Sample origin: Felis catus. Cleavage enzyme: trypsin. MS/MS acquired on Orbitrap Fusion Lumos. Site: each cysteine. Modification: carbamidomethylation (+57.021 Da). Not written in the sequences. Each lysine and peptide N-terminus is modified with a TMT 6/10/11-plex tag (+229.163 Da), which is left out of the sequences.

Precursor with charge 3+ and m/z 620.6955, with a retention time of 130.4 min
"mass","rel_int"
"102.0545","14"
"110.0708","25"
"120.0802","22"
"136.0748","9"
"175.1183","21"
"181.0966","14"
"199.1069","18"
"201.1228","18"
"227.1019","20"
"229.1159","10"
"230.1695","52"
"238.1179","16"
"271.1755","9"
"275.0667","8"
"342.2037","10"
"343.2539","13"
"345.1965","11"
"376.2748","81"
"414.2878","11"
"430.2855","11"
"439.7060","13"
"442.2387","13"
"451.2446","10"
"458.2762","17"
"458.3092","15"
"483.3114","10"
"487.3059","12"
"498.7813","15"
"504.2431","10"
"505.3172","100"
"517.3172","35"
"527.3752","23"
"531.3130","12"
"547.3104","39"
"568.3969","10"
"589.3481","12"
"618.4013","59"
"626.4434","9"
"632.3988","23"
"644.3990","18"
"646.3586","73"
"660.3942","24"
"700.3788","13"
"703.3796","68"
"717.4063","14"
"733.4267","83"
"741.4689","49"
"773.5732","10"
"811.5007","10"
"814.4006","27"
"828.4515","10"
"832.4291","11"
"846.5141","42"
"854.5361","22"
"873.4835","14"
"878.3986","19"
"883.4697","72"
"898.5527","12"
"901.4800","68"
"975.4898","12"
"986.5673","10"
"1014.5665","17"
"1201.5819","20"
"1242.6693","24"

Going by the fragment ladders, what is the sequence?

The precursor m/z of 620.6955 at charge 3+ translates to a neutral mass of 1859.065 Da.

With water plus a proton (19.018) as the starting point, the y ladder from the C-terminus reads:
y1 376.2748: +357.2570 = K(+229.16)
y2 505.3172: +129.0424 = E
y3 618.4013: +113.0841 = L/I
y4 733.4267: +115.0254 = D
y5 846.5141: +113.0874 = L/I
Between the last y ion and the whole peptide (MH+): 1013.56 = residues not identified by this step

b series | from N-terminus | start H+ (1.007):
b? 517.3172: +516.3099 = perhaps M + R, after taking off the terminal +229.16 (order unknown)
b? 646.3586: +129.0414 = E
b? 703.3796: +57.0210 = G
b? 901.4800: +198.1004 = perhaps P + T (order unknown)
b? 1014.5665: +113.0865 = L/I
b? 1242.6693: +228.1028 = perhaps D + L/I, or E + V, or M + P, or N + N (order unknown)
Between the last b ion and the whole peptide (MH+ - H2O): 599.39 = residues not identified by this step

The steps fix [gap 516.3099]EG[gap 198.1004]LLDLEK, where a mass stands for residues that they leave open. Mass does not tell L from I, so L stands for either.

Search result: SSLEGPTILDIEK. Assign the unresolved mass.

The gap of 516.3099 is [+229.1629]-SSL, calculated 516.311.
The gap of 198.1004 is PT, calculated 198.100.
Calculated mass 1859.066 Da; observed 1859.065 Da.

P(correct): 99%
Fragment annotation:
- 376.2748: y(1)
- 505.3172: y(2)
- 618.4013: y(3)
- 733.4267: y(4)
- 846.5141: y(5)
- 517.3172: b(3)
- 646.3586: b(4)
- 703.3796: b(5)
- 901.4800: b(7)
- 1014.5665: b(8)
- 1242.6693: b(10)
- 487.3059: y(2)-H2O
- 883.4697: b(7)-H2O
- 873.4835: a(7)
- 986.5673: a(8)
- 181.0966: int. PT-H2O
- 199.1069: int. PT
- 201.1228: int. SL
- 229.1159: int. LD
- 342.2037: int. ILD
- 102.0545: imm. E
- 230.1695: tag ion